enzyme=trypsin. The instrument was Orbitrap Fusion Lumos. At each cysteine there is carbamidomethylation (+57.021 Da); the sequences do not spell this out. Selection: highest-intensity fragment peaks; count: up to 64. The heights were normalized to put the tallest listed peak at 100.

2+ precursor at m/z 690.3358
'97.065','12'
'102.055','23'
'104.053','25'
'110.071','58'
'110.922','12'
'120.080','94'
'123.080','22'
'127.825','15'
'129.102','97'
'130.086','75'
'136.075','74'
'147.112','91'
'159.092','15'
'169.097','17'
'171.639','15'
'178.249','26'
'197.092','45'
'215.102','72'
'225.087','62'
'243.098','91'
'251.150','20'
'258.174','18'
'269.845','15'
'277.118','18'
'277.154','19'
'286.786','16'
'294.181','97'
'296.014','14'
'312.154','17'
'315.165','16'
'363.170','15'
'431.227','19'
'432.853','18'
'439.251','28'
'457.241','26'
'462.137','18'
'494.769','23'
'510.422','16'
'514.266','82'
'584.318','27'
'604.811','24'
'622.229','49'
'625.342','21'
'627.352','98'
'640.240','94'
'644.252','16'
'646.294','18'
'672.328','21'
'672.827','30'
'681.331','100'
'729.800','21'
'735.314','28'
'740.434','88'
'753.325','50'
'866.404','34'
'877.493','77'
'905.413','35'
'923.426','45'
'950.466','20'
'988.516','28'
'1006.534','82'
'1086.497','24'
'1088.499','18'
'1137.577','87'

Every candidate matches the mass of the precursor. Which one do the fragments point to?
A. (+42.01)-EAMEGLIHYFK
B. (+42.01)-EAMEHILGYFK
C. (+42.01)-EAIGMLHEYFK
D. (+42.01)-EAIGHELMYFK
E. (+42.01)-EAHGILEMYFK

Answer: B, (+42.01)-EAMEHILGYFK.

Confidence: 90%
Explained peaks: 102.055 is imm(E); 104.053 is imm(M); 110.071 is imm(H); 120.080 is imm(F); 129.102 is y1-H2O; 130.086 is y1-NH3; 136.075 is imm(Y); 147.112 is y1; 215.102 is a2; 225.087 is b2-H2O; 243.098 is b2; 251.150 is internal HI; 277.154 is y2-NH3; 294.181 is y2; 439.251 is y7 2+; 457.241 is y3; 494.769 is y8-H2O 2+; 514.266 is y4; 604.811 is y10 2+; 622.229 is b5-H2O; 627.352 is y5; 640.240 is b5; 681.331 is prec-H2O 2+; 735.314 is b6-H2O; 740.434 is y6; 753.325 is b6; 866.404 is b7; 877.493 is y7; 905.413 is b8-H2O; 923.426 is b8; 1006.534 is y8; 1086.497 is b9; 1137.577 is y9